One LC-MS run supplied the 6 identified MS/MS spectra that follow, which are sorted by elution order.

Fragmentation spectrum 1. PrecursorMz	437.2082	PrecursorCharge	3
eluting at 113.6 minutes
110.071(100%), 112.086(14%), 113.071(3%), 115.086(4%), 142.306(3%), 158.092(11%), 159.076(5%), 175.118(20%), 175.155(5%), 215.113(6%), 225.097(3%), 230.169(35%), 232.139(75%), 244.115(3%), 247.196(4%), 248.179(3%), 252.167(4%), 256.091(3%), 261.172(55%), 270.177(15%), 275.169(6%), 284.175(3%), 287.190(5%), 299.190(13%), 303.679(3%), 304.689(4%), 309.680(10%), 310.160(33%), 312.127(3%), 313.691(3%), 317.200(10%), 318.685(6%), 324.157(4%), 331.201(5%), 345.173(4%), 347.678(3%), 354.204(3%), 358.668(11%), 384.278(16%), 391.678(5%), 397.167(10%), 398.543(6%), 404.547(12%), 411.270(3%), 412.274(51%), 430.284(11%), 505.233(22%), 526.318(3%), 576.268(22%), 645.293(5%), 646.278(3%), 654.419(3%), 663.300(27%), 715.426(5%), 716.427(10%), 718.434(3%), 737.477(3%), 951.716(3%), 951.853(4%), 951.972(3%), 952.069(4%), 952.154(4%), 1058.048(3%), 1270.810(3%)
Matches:
  (+229.16)-S(+79.97)LHSAGTDGR (strong)
Identified fragments:
- 110.071: Imm-H
- 112.086: Imm-R-NH3
- 158.092: y(1)-NH3
- 159.076: int(SA)
- 175.118: y(1)
- 215.113: y(2)-NH3
- 225.097: int(HS)
- 230.169: cleaved tag
- 232.139: y(2)
- 244.115: y(5)-H2O++
- 275.169: b(3)-H3PO4++
- 318.685: b(4)-H3PO4++
- 324.157: b(3)++
- 354.204: b(5)-H3PO4++
- 358.668: b(4)-H2O++
- 391.678: y(8)-H2O++
- 397.167: b(1)
- 404.547: p-H3PO4+++
- 412.274: b(2)-H3PO4
- 505.233: y(5)
- 576.268: y(6)
- 645.293: y(7)-H2O
- 646.278: y(7)-NH3
- 663.300: y(7)

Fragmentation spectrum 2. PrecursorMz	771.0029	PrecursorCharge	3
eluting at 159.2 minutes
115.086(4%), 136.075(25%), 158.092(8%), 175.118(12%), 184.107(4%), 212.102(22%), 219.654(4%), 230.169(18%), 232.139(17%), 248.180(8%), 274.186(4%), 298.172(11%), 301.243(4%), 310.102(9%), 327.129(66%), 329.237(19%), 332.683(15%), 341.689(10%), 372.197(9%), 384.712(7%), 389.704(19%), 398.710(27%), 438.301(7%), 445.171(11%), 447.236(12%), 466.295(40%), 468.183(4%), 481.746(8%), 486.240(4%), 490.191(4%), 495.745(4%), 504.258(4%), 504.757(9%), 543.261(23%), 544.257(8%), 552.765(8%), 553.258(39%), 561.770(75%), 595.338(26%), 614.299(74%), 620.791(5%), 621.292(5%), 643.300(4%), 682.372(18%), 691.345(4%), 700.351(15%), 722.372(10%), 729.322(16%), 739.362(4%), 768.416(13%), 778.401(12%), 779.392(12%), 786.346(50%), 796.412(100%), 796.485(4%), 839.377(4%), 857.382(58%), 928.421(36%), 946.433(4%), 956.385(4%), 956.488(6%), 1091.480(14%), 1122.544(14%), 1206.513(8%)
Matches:
  (+229.16)-VHESNPNDYAAGDAGNAS(+79.97)GR (very strong)
Identified fragments:
- 136.075: Imm-Y
- 158.092: y(1)-NH3
- 175.118: y(1)
- 184.107: int(NP-CO)
- 212.102: int(NP)
- 230.169: cleaved tag
- 232.139: y(2)
- 298.172: b(3)++
- 301.243: a(1)
- 327.129: int(PND)
- 329.237: b(1)
- 332.683: b(4)-H2O++
- 341.689: b(4)++
- 372.197: y(4)-H3PO4
- 389.704: b(5)-H2O++
- 398.710: b(5)++
- 438.301: a(2)
- 447.236: b(6)++
- 466.295: b(2)
- 468.183: int(HESN)
- 486.240: y(5)-H3PO4
- 490.191: int(PNDY)
- 495.745: b(7)-NH3++
- 504.258: b(7)++
- 543.261: y(6)-H3PO4
- 552.765: b(8)-H2O++
- 553.258: b(8)-NH3++
- 561.770: b(8)++
- 595.338: b(3)
- 614.299: y(7)-H3PO4
- 643.300: b(9)++
- 682.372: b(4)
- 729.322: y(8)-H3PO4
- 768.416: a(5)
- 778.401: b(5)-H2O
- 779.392: b(5)-NH3
- 786.346: y(9)-H3PO4
- 796.412: b(5)
- 857.382: y(10)-H3PO4
- 928.421: y(11)-H3PO4
- 1091.480: y(12)-H3PO4
- 1206.513: y(13)-H3PO4

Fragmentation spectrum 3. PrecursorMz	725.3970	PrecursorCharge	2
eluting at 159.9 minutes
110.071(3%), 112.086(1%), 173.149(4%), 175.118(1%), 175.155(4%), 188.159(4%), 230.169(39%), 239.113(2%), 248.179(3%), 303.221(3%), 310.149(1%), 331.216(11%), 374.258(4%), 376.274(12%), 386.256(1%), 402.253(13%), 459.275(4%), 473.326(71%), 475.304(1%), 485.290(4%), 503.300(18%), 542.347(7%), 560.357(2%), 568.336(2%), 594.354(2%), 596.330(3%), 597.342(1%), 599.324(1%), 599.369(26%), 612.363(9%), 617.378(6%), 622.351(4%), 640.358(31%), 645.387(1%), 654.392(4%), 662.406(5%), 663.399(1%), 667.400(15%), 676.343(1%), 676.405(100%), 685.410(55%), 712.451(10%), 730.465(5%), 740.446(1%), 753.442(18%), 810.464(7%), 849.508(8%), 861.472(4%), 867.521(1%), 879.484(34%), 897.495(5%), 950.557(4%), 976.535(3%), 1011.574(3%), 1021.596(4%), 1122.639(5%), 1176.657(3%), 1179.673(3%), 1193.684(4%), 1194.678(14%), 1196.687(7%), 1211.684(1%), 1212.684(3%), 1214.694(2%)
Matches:
  (+229.16)-TATHLGS(+79.97)PK(+229.16) (very strong)
Identified fragments:
- 110.071: Imm-H
- 230.169: cleaved tag
- 239.113: int(TH)
- 303.221: a(1)
- 310.149: int(ATH)
- 331.216: b(1)
- 374.258: a(2)
- 376.274: y(1)
- 402.253: b(2)
- 473.326: y(2)
- 475.304: a(3)
- 485.290: b(3)-H2O
- 503.300: b(3)
- 542.347: y(3)-H3PO4
- 599.369: y(4)-H3PO4
- 612.363: a(4)
- 622.351: b(4)-H2O
- 640.358: b(4)
- 676.405: p-H3PO4++
- 712.451: y(5)-H3PO4
- 753.442: b(5)
- 810.464: b(6)
- 849.508: y(6)-H3PO4
- 879.484: b(7)-H3PO4
- 950.557: y(7)-H3PO4
- 976.535: b(8)-H3PO4
- 1021.596: y(8)-H3PO4

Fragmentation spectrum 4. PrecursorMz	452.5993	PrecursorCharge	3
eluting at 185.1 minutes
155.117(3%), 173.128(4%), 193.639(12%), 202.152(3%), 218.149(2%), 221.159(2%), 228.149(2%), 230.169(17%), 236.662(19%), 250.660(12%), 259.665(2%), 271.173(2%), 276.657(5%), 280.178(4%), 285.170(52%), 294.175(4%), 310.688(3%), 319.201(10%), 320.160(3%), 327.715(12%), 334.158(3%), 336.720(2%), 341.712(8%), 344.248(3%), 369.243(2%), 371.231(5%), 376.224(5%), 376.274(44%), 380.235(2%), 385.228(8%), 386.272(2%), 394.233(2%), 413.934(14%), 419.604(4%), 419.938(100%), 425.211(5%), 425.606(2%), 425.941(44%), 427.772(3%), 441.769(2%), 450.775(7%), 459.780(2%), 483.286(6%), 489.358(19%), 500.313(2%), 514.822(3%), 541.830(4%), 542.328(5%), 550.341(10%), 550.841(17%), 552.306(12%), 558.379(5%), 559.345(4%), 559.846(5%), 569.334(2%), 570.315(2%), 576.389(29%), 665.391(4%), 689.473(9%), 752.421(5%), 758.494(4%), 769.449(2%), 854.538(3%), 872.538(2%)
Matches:
  (+229.16)-RNS(+79.97)LSIK(+229.16) (very strong)
Identified fragments:
- 193.639: b(1)++
- 230.169: cleaved tag
- 250.660: b(2)++
- 285.170: b(3)-H3PO4++
- 334.158: b(3)++
- 341.712: b(4)-H3PO4++
- 376.274: y(1)
- 385.228: b(5)-H3PO4++
- 386.272: b(1)
- 419.938: p-H3PO4+++
- 425.211: b(5)-H2O++
- 441.769: b(6)-H3PO4++
- 483.286: b(2)-NH3
- 489.358: y(2)
- 500.313: b(2)
- 558.379: y(3)-H2O
- 569.334: b(3)-H3PO4
- 576.389: y(3)
- 689.473: y(4)
- 758.494: y(5)-H3PO4
- 769.449: b(5)-H3PO4
- 872.538: y(6)-H3PO4

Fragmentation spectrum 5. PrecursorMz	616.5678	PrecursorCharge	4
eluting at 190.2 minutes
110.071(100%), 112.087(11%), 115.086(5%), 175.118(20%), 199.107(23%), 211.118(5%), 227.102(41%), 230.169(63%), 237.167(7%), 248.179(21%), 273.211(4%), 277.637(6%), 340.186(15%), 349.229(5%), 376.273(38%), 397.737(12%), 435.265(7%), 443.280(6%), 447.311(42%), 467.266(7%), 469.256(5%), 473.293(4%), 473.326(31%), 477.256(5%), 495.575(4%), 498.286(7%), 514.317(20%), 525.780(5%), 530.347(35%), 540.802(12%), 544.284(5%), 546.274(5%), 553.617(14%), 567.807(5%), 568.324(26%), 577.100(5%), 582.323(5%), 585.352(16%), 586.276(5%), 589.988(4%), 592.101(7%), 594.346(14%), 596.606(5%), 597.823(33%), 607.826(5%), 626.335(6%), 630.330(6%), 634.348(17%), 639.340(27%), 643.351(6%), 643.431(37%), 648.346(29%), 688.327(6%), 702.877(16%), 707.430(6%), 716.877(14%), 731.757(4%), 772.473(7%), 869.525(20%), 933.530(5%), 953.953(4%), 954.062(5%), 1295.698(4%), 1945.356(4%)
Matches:
  (+229.16)-ERPLS(+79.97)AQSNTHPELM(+15.99)AK(+229.16) (very strong)
Identified fragments:
- 110.071: Imm-H
- 112.087: Imm-R-NH3
- 230.169: cleaved tag
- 340.186: int(PEL)
- 376.273: y(1)
- 397.737: b(5)-H3PO4++
- 435.265: y(6)-CH4SO++
- 447.311: y(2)
- 467.266: y(6)++
- 498.286: b(2)-NH3
- 530.347: y(3)-CH4SO
- 540.802: b(8)-H3PO4++
- 546.274: b(7)++
- 586.276: b(13)+++
- 594.346: y(3)
- 597.823: b(9)-H3PO4++
- 643.431: y(4)-CH4SO
- 648.346: b(10)-H3PO4++
- 688.327: b(10)-H2O++
- 707.430: y(4)
- 716.877: b(11)-H3PO4++
- 772.473: y(5)-CH4SO
- 869.525: y(6)-CH4SO
- 933.530: y(6)

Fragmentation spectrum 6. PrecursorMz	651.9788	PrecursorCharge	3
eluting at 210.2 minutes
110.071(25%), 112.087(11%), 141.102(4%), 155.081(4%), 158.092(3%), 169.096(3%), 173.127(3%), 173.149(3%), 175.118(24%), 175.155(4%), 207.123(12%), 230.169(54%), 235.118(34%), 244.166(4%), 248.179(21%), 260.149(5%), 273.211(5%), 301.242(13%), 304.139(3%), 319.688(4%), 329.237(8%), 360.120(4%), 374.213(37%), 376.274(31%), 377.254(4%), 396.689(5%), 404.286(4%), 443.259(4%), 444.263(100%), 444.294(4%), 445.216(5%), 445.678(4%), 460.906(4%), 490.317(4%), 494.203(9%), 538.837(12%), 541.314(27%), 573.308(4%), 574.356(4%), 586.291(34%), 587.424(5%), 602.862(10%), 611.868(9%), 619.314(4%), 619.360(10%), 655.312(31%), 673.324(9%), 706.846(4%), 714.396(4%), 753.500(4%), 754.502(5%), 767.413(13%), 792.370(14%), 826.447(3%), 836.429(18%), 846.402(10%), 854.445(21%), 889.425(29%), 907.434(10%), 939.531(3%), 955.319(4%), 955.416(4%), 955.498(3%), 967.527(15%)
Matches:
  (+229.16)-VDPPESLPHS(+79.97)PDGAAR (very strong)
Identified fragments:
- 110.071: Imm-H
- 112.087: Imm-R-NH3
- 158.092: y(1)-NH3
- 175.118: y(1)
- 207.123: int(PH-CO)
- 230.169: cleaved tag
- 235.118: int(PH)
- 301.242: a(1)
- 329.237: b(1)
- 374.213: y(4)
- 396.689: y(8)-H3PO4++
- 444.263: b(2)
- 445.216: y(9)-H3PO4++
- 445.678: y(8)++
- 494.203: y(9)++
- 541.314: b(3)
- 586.291: y(6)
- 619.314: p-H3PO4+++
- 655.312: y(7)-H3PO4
- 706.846: y(14)-H3PO4++
- 767.413: b(5)
- 792.370: y(8)-H3PO4
- 826.447: a(6)
- 836.429: b(6)-H2O
- 854.445: b(6)
- 889.425: y(9)-H3PO4
- 939.531: a(7)
- 967.527: b(7)

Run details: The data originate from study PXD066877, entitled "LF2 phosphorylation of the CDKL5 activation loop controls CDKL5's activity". Origin (species): Chlamydomonas reinhardtii. The sample: method: TMT 6-plex, Q Exactive Plus. The digest was prepared with trypsin. These are HCD spectra.